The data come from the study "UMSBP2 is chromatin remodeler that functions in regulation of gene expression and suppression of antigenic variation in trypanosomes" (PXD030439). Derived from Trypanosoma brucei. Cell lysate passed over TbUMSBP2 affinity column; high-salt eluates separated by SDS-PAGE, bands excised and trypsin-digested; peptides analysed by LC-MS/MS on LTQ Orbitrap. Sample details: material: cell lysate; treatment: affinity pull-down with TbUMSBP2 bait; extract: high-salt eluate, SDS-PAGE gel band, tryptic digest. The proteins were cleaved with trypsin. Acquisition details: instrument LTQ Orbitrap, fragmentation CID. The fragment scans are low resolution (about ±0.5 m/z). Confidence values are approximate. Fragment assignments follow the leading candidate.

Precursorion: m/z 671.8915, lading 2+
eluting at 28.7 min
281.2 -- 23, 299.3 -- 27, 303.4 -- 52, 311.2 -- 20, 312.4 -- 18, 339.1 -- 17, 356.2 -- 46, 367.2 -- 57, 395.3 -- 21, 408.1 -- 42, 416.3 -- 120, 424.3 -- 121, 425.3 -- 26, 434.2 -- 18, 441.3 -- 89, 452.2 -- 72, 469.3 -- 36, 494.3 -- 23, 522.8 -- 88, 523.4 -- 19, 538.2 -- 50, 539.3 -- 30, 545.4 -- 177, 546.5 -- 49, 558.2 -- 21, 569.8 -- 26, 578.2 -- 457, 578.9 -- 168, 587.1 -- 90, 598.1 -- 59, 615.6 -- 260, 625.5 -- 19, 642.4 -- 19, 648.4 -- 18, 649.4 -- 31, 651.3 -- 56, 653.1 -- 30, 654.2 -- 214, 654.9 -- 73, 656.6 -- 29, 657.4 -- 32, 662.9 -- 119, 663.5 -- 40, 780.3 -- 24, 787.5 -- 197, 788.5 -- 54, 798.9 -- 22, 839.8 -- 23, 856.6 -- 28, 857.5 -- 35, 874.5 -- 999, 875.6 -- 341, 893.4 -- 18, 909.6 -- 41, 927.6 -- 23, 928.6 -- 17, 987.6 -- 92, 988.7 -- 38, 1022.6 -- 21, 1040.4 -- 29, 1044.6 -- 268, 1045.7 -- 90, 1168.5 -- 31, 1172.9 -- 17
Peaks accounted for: 303.4: y2 +KR | 416.3: y3 +I | 545.4: y4 +E | 787.5: y6 +LE | 874.5: y7 +S | 987.6: y8 +I | 494.3: y8++ | 1044.6: y9 +G | 522.8: y9++ | 587.1: y10++ +Q | 615.6: y11++ +G | 299.3: b3 +LGQ | 356.2: b4 +G | 469.3: b5 +I | 927.6: b9 | 657.4: y5-NH3 | 856.6: y7-H2O | 857.5: y7-NH3 | 281.2: b3-H2O | 452.2: b5-NH3 | 909.6: b9-H2O | 1022.6: b10-H2O | 441.3: a5 | 662.9: precursor-H2O++ | 546.5: y4 iso1 | 788.5: y6 iso1 | 875.6: y7 iso1 | 928.6: b9 iso1 | 988.7: y8 iso1 | 1045.7: y9 iso1
Proposed peptide: LGQGISLEEIKR
Conf.: very high
Also possible: none
Modifications: none
Calculated mass: 1341.7616 Da
Matched intensity: 66%
Bonds covered: 9 of 11
From protein: Glycerol-3-phosphate dehydrogenase [NAD(+)], glycosomal (GPD, P90593)
Stretches of unproven order: L7-E8, K11-R12